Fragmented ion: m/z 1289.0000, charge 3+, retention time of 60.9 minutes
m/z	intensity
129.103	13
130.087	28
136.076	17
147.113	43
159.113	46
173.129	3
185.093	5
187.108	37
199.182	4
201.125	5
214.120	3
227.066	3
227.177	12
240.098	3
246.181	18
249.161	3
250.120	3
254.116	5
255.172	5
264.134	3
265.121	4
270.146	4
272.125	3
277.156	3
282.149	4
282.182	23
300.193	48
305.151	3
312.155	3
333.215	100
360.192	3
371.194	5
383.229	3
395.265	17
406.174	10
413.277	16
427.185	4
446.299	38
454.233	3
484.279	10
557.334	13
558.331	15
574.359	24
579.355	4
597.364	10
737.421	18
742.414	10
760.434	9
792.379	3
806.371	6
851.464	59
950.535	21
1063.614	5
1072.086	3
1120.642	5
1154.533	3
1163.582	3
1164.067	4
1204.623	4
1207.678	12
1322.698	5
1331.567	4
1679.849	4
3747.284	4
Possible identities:
* SVLLYTTPTTYIDDITVTTSVEQDSGLVNYQISVK selected as M+1 | 0.85
* other | 0.15
Formula: C172H275N39O61 | Calculated monoisotopic mass: 3862.9616 Da | Explained intensity: 82% | From protein: Beta-glucuronidase (GUSB, P08236) | Protein positions: 217-251 | Protein's organism: Homo sapiens | Measured neutral mass: 3863.978 Da (M+1 peak) | Order not fixed by the main ion series: S1-V2, Y5-Q23
Peak labels: 147.11 [y1], 246.18 [y2], 333.22 [y3], 446.30 [y4], 574.36 [y5], 737.42 [y6], 851.46 [y7], 950.54 [y8], 1063.61 [y9], 1120.64 [y10], 1207.68 [y11], 1322.70 [y12], 187.11 [b2], 300.19 [b3], 413.28 [b4], 129.10 [y1-H2O], 130.09 [y1-NH3], 557.33 [y5-NH3], 282.18 [b3-H2O], 395.27 [b4-H2O], 558.33 [b5-H2O], 159.11 [a2], 173.13 [internal TV-CO], 199.18 [internal LL-CO], 201.13 [internal TV], 214.12 [internal VN], 227.18 [internal LL], 249.16 [internal LY-CO], 265.12 [internal YT], 277.16 [internal LY], 406.17 [internal NYQ], 136.08 [imm(Y)]

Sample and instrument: The sample comes from Homo sapiens. Digest: trypsin. Ions fragmented via HCD.